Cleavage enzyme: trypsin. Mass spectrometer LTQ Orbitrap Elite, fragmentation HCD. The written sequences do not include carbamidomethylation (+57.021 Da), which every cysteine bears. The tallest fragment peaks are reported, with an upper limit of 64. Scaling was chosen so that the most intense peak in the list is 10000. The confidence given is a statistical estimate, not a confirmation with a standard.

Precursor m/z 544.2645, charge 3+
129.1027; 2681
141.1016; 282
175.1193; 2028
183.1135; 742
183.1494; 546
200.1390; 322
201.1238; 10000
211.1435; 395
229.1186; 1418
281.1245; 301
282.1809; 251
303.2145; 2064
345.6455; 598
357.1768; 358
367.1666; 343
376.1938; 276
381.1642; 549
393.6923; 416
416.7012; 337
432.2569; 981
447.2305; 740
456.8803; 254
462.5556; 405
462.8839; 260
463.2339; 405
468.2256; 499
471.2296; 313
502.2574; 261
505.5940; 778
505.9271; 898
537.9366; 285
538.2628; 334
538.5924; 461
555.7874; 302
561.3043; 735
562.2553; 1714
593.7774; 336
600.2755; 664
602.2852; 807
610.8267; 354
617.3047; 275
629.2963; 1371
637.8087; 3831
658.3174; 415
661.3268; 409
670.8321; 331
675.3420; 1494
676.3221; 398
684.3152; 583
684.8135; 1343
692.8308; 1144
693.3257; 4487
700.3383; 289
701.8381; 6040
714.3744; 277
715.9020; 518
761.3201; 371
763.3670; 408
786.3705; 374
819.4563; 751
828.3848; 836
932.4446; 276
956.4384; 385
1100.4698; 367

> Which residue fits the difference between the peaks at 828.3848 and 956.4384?
Taking the difference yields 128.0536, in agreement with glutamine (Q), residue mass 128.0586.

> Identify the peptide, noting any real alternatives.
DLQARDEQNEEKR (99%)

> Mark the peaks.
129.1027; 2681 [unknown]
141.1016; 282 [unknown]
175.1193; 2028 [y1]
183.1135; 742 [unknown]
183.1494; 546 [unknown]
200.1390; 322 [unknown]
201.1238; 10000 [a2]
211.1435; 395 [unknown]
229.1186; 1418 [b2]
281.1245; 301 [unknown]
282.1809; 251 [unknown]
303.2145; 2064 [y2]
345.6455; 598 [unknown]
357.1768; 358 [b3]
367.1666; 343 [unknown]
376.1938; 276 [unknown]
381.1642; 549 [unknown]
393.6923; 416 [y6-NH3++]
416.7012; 337 [unknown]
432.2569; 981 [y3]
447.2305; 740 [unknown]
456.8803; 254 [unknown]
462.5556; 405 [unknown]
462.8839; 260 [unknown]
463.2339; 405 [unknown]
468.2256; 499 [y11+++]
471.2296; 313 [internal QARD]
502.2574; 261 [unknown]
505.5940; 778 [unknown]
505.9271; 898 [unknown]
537.9366; 285 [unknown]
538.2628; 334 [precursor-H2O+++]
538.5924; 461 [precursor-NH3+++]
555.7874; 302 [unknown]
561.3043; 735 [y4]
562.2553; 1714 [unknown]
593.7774; 336 [y9-NH3++]
600.2755; 664 [unknown]
602.2852; 807 [y9++]
610.8267; 354 [unknown]
617.3047; 275 [unknown]
629.2963; 1371 [y10-NH3++]
637.8087; 3831 [y10++]
658.3174; 415 [y5-NH3]
661.3268; 409 [unknown]
670.8321; 331 [unknown]
675.3420; 1494 [y5]
676.3221; 398 [unknown]
684.3152; 583 [unknown]
684.8135; 1343 [unknown]
692.8308; 1144 [y11-H2O++]
693.3257; 4487 [y11-NH3++]
700.3383; 289 [unknown]
701.8381; 6040 [y11++]
714.3744; 277 [unknown]
715.9020; 518 [unknown]
761.3201; 371 [unknown]
763.3670; 408 [unknown]
786.3705; 374 [y6-NH3]
819.4563; 751 [unknown]
828.3848; 836 [b7]
932.4446; 276 [y7]
956.4384; 385 [b8]
1100.4698; 367 [unknown]